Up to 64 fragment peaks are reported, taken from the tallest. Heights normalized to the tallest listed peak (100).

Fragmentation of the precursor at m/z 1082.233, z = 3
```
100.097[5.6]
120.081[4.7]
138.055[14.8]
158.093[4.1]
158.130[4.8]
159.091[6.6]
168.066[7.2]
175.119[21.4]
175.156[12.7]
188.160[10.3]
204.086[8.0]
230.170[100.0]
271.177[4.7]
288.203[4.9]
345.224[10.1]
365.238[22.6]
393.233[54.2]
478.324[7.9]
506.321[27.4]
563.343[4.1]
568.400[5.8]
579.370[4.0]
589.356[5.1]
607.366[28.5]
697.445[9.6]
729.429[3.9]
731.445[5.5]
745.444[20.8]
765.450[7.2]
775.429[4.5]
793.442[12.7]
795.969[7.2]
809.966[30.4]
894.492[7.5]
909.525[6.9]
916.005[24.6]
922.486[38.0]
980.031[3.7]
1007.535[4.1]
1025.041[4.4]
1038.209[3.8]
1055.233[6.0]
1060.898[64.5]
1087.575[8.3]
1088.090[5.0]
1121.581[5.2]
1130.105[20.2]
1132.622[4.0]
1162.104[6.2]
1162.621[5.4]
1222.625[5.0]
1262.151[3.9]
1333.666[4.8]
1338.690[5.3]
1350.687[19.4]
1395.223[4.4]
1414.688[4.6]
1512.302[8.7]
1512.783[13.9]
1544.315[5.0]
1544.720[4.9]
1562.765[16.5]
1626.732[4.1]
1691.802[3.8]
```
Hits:
* [TMT6plex]-YLTWEPLK[TMT6plex]EPDQTNM[Oxidation]FAVTSMLR [75%]
* [TMT6plex]-YLTWEPLK[TMT6plex]EPDQTNMFAVTSM[Oxidation]LR [25%]
What each peak is for the first candidate: Imm-F (120.081); y1-NH3+ (158.093); Imm-W (159.091); y1+ (175.119); intact tag (230.170); y2-NH3+ (271.177); y2+ (288.203); a1+ (365.238); b1+ (393.233); a2+ (478.324); b2+ (506.321); int(PLK[TMT6plex]) (568.400); a3+ (579.370); b3-H2O+ (589.356); b3+ (607.366); int(EPLK[TMT6plex]) (697.445); b8++ (745.444); a4+ (765.450); b4-H2O+ (775.429); b4+ (793.442); b9++ (809.966); a5+ (894.492); int(PLK[TMT6plex]EPD) (909.525); b11++ (916.005); b5+ (922.486); b12++ (980.031); y9-CH4SO+ (1007.535); precursor-CH4SO+++ (1060.898); b14++ (1087.575); y10-CH4SO+ (1121.581); y18-CH4SO++ (1130.105); b7+ (1132.622); y18++ (1162.104); y11-CH4SO+ (1222.625); y12-CH4SO+ (1350.687); y12+ (1414.688); y14-CH4SO+ (1562.765); y15-CH4SO+ (1691.802)

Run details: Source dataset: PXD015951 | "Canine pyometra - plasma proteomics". The biological material was derived from Canis lupus familiaris. Experimental condition: material: blood plasma. The peptides come from proteins digested with trypsin. Measurements were performed with Q Exactive Plus as the instrument.